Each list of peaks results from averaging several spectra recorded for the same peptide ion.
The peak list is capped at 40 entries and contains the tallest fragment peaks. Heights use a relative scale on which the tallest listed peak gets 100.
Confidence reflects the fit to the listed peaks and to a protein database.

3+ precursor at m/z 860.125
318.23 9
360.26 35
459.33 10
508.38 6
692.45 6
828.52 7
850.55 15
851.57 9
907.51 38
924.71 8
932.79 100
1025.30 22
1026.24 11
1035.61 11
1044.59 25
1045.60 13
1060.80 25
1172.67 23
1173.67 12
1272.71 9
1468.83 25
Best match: FVLVAGQPLGEPVVQHGPFVMNSR
P(correct): 0.90
Calculated mass: 2577.3526 Da; Matched intensity: 78%; Residues the ladder does not order: F1-L3, G6-Q7, P8-V14, P18-R24
Peaks accounted for: 932.79 y17^2 | 907.51 y8 | 360.26 b3 | 1044.59 y9 | 1060.80 y20^2 | 1172.67 y10 | 1025.30 y19^2 | 850.55 y7 | 1045.60 y9 iso1 | 1173.67 y10 iso1 | 459.33 b4 | 851.57 y7 iso1

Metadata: Origin (species): Zea mays. Note that fragmentation was by HCD. Low-resolution MS/MS; allow 0.5 m/z on fragment masses.